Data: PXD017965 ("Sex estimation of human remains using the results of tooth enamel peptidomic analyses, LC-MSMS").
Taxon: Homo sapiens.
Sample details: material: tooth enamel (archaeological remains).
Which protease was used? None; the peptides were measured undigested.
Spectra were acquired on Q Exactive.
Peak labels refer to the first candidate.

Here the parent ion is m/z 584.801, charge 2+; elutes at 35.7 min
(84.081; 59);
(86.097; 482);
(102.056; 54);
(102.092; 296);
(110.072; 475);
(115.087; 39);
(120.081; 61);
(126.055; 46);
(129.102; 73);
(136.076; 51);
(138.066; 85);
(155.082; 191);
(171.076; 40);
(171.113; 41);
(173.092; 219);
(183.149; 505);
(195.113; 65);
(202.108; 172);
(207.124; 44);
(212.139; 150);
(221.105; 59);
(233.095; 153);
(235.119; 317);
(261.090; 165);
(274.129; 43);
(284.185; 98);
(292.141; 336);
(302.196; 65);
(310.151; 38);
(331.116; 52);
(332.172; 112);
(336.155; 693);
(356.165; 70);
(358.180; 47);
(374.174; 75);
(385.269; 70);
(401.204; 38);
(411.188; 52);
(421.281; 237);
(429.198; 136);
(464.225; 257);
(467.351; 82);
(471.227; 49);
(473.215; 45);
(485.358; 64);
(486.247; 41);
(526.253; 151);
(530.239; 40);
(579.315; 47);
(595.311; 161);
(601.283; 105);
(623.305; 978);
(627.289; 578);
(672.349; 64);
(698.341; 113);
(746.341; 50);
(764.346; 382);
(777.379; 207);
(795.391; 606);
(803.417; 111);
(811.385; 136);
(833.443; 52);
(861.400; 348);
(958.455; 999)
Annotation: 336.155 is y3, 473.215 is y4, 530.239 is y5, 627.289 is y6, 764.346 is y7, 861.400 is y8, 958.455 is y9, 833.443 is b8, 183.149 is a2, 292.141 is internal-HPG, 332.172 is internal-PPH, 429.198 is internal-HPGH, 486.247 is internal-PPHPG, 526.253 is internal-PHPGH, 623.305 is internal-PPHPGH, 86.097 is imm L/I, 110.072 is imm H, 136.076 is imm Y
Best match: PLPPHPGHPGY
Reliability: secure, 99%
Other candidates: -
Modified residues: none; Molecular formula: C56H77N15O13; Theoretical neutral mass: 1167.5825 Da; Intensity explained: 55%; Backbone bonds with an ion: 7 of 10; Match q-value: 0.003; Precursor neutral mass: 1167.587 Da